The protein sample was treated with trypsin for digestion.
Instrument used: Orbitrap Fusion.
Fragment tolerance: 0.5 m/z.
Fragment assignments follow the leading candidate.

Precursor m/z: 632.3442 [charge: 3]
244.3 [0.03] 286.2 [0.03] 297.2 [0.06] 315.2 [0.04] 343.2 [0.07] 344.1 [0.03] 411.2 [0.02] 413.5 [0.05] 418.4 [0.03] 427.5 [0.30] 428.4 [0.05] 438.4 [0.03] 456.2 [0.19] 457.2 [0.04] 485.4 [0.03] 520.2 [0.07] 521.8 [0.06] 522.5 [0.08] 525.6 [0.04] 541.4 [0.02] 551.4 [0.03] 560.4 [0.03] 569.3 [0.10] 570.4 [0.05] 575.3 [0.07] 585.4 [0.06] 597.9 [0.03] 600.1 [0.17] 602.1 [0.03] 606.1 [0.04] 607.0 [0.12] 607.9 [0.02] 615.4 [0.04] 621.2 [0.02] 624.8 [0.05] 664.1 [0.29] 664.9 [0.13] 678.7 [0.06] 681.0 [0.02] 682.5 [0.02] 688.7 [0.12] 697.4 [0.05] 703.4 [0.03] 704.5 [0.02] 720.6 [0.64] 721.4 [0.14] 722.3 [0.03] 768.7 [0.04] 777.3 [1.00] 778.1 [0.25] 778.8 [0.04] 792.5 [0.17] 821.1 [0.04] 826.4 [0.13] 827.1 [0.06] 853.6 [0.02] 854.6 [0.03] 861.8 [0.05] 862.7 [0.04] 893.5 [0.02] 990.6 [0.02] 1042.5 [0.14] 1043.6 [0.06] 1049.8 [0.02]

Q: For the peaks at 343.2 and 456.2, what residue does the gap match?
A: Difference 113.0, in line with leucine or isoleucine (L/I) (residue mass 113.1).

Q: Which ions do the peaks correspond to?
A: 520.2 y4; 1042.5 y8; 521.8 y8²⁺; 600.1 y9²⁺; 664.1 y10²⁺; 720.6 y11²⁺; 777.3 y12²⁺; 826.4 y13²⁺; 343.2 b4; 456.2 b5; 569.3 b6; 697.4 b7; 427.5 b8²⁺; 1049.8 b10; 607.0 b11²⁺; 688.7 b12²⁺; 457.2 b5 M+1; 570.4 b6 M+1; 1043.6 y8 M+1

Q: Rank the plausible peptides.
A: GDAVLIQRPVYYPFTR
Assignment confidence: 99%

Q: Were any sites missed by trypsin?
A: The peptide contains none.

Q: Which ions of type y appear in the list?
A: y4, y8, y9, y10, y11, y12 and y13.

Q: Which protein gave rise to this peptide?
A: cysteine-S-conjugate beta-lyase (B2M23_08260, A0AAC9W309), residues 111 to 126; it is shared, with other genes numbering 1.

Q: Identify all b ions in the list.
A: b4, b5, b6, b7, b8, b10, b11 and b12.